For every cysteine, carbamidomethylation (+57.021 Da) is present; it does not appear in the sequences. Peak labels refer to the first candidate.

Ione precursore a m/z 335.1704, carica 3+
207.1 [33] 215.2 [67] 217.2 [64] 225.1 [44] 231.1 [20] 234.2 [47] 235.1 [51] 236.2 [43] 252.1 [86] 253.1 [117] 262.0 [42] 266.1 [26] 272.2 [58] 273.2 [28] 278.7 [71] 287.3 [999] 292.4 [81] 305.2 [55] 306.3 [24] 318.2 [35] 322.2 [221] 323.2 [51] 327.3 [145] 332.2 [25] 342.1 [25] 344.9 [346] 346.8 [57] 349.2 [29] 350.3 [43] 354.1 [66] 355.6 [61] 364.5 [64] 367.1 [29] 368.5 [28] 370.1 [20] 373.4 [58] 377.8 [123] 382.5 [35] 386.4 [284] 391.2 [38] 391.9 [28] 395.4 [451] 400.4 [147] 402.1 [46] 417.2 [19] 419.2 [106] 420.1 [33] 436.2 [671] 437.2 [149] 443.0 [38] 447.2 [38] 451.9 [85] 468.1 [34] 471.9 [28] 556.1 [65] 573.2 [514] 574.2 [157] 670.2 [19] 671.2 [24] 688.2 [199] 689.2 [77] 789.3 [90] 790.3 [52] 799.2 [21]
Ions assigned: y4++ 287.3, y2 322.2, y5++ 344.9, y6++ 395.4, y3-NH3 419.2, y3-NH3 isotope 420.1, y3 436.2, y3 isotope 437.2, y7++ 451.9, y4 573.2, y4 isotope 574.2, y5 688.2, y5 isotope 689.2, y6 789.3, y6 isotope 790.3
Suggested sequence: TLTDHNFR
Estimated probability: 99%
Chemical formula: C43H66N14O14 | Calculated mass: 1002.4883 Da | Bonds covered: 6 of 7 | Source protein: Cyclic di-AMP receptor A (darA, P37538) | Position in protein: 19-26 | Protein's organism: Bacillus subtilis | Measured neutral mass: 1002.489 Da

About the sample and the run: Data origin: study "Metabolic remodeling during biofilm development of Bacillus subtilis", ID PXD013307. The sample was taken from Bacillus subtilis subsp. subtilis NCIB 3610 = ATCC 6051 = DSM 10. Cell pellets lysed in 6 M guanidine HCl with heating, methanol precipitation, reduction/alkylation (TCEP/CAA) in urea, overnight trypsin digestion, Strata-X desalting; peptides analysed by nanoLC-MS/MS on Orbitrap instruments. Sample conditions: strain: NCIB 3610; material: pellicle biofilm cells; time: 28 h. Protease used: trypsin. Fragmentation mode: HCD. Low-resolution MS/MS; allow 0.5 m/z on fragment masses.